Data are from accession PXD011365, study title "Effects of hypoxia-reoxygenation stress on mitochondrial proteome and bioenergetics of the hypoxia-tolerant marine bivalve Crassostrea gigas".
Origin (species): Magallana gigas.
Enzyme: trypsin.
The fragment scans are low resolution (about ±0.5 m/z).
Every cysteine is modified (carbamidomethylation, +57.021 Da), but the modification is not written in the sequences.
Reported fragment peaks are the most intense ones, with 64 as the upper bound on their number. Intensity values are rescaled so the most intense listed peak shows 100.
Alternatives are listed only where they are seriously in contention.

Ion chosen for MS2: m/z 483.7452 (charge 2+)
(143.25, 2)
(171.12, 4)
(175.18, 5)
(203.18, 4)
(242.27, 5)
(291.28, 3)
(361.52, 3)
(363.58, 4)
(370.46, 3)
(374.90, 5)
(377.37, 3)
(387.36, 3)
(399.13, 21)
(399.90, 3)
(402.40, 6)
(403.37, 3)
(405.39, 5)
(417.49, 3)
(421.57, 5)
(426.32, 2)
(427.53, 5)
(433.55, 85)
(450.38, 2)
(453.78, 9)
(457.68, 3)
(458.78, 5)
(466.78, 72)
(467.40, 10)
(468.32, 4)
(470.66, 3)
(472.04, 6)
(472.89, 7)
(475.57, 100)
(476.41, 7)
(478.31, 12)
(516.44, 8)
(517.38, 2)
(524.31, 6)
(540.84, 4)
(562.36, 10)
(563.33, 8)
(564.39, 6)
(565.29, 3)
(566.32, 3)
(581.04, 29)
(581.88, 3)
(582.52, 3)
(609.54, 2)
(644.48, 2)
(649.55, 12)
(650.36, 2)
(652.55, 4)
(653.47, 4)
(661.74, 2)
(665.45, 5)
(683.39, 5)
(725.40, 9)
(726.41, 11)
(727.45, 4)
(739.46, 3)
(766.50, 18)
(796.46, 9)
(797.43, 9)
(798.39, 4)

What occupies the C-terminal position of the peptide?
Arginine [R].

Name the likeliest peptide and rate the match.
GLAYCGAVR (confidence 95%)

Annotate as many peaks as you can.
175.18 [y1 +R] | 402.40 [y4 +GAV] | 562.36 [y5 +C] | 725.40 [y6 +Y] | 796.46 [y7 +A] | 399.13 [y7++] | 171.12 [b2 +GL] | 242.27 [b3 +A] | 405.39 [b4 +Y] | 387.36 [b4-H2O] | 143.25 [a2]

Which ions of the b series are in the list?
b2, b3 and b4.

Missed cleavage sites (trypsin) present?
No, none.